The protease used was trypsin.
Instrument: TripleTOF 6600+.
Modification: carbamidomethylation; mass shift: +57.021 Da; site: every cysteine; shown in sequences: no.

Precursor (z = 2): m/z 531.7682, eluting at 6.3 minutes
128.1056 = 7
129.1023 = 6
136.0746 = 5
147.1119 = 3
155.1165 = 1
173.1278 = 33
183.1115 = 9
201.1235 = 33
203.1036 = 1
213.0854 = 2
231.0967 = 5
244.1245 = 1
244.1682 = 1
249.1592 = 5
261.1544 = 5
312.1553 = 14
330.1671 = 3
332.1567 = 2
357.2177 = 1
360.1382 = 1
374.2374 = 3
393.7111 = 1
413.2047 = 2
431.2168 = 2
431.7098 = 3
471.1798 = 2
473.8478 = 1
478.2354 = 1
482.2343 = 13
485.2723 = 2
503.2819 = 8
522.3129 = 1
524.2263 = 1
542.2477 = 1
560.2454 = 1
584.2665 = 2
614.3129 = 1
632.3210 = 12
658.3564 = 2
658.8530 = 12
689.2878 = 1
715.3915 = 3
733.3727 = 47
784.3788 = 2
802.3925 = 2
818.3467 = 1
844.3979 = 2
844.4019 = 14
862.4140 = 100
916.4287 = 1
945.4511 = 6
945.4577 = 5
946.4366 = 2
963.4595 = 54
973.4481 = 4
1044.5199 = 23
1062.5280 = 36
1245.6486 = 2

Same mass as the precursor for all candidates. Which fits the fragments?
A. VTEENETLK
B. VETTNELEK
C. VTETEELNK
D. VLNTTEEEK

VTETEELNK, option C. b and y ions matched in the spectrum: 9 for A, 8 for B, 17 for C and 4 for D.

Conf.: 0.99
What each peak is: 862.4140 y7; 963.4595 y8; 733.3727 y6; 1062.5280 precursor; 173.1278 a2; 201.1235 b2; 312.1553 b3-H2O; 844.4019 y7-H2O; 482.2343 y8++; 632.3210 y5; 183.1115 b2-H2O; 503.2819 y4; 945.4511 y8-H2O; 129.1023 y1-H2O; 261.1544 y2; 231.0967 internal TE; 374.2374 y3; 431.7098 y7++; 330.1671 b3; 147.1119 y1; 431.2168 b4; 213.0854 internal TE-H2O; 946.4366 y8-NH3; 413.2047 b4-H2O; 802.3925 b7; 485.2723 y4-H2O; 784.3788 b7-H2O; 357.2177 y3-NH3; 360.1382 internal ETE; 614.3129 y5-H2O; 203.1036 internal TE-CO; 916.4287 b8; 689.2878 b6; 542.2477 b5-H2O; 244.1245 y2-NH3; 560.2454 b5